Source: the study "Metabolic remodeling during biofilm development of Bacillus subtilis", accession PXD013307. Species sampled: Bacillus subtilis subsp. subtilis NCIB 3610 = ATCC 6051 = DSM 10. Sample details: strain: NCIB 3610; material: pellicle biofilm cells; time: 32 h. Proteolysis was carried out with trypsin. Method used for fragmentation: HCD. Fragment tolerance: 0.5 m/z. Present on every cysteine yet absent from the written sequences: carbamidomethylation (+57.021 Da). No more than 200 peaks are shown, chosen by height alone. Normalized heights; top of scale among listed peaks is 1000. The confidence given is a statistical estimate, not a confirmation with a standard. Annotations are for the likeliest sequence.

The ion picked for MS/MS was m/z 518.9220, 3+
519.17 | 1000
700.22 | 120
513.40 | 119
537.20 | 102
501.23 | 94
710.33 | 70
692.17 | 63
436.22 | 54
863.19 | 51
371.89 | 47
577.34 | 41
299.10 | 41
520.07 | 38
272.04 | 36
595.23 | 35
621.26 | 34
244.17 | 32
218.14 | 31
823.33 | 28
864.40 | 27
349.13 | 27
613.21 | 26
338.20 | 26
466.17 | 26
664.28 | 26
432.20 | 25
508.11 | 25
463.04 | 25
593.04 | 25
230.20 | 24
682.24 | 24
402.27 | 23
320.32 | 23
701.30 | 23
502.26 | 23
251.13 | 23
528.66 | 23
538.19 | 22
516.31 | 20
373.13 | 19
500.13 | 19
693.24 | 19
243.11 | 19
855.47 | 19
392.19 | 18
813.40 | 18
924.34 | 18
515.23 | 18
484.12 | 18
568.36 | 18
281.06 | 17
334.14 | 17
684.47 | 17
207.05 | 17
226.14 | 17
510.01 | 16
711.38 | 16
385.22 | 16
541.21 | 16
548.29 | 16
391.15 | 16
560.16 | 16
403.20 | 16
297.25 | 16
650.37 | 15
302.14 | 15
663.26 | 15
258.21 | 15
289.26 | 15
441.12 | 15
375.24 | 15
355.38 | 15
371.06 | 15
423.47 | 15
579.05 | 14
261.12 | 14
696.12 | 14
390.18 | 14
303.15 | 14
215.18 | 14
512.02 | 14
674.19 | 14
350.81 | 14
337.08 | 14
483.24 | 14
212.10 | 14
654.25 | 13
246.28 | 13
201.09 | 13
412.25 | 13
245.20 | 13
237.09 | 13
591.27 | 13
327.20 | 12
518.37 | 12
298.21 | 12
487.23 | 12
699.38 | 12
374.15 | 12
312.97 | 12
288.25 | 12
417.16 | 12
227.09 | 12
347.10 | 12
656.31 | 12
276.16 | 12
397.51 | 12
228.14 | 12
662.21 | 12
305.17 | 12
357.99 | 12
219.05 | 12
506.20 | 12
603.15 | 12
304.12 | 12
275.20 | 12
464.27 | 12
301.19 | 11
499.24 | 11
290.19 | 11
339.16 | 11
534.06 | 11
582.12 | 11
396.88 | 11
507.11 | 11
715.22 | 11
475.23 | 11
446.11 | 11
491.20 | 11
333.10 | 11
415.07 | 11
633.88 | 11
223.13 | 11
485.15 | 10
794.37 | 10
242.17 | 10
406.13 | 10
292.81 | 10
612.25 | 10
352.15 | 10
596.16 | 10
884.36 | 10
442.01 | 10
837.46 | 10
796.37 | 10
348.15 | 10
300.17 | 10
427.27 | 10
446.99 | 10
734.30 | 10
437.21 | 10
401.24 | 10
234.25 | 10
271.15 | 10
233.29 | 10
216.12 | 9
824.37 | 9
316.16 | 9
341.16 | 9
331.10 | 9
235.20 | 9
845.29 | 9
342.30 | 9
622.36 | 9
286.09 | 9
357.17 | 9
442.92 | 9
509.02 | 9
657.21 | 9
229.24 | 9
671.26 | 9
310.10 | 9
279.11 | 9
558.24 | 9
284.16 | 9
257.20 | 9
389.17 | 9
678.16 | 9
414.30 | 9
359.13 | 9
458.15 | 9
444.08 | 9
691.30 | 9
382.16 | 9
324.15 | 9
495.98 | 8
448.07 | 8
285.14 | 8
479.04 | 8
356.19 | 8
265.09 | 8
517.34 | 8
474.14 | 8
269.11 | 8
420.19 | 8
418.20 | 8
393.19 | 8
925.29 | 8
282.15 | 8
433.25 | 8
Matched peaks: 218.14 is y2, 349.13 is y3, 350.81 is y6 2+, 436.22 is y4, 437.21 is y4 M+1, 501.23 is b8-NH3 2+ or b8-H2O 2+, 508.11 is b4, 509.02 is b4 M+1, 537.20 is y5, 538.19 is y5 M+1, 621.26 is b5, 622.36 is b5 M+1, 692.17 is b6, 693.24 is b6 M+1, 700.22 is y6, 701.30 is y6 M+1, 863.19 is y7
Possible sequences:
#1 TKYDLAYYTSMAK [99%]
Elemental formula: C71H107N15O22S | Precursor error: +0.4 ppm | Share of listed intensity explained: 16% | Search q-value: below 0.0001 | Source protein: Pyruvate carboxylase (pyc, Q9KWU4) | Residues the ladder does not order: T1-D4, A12-K13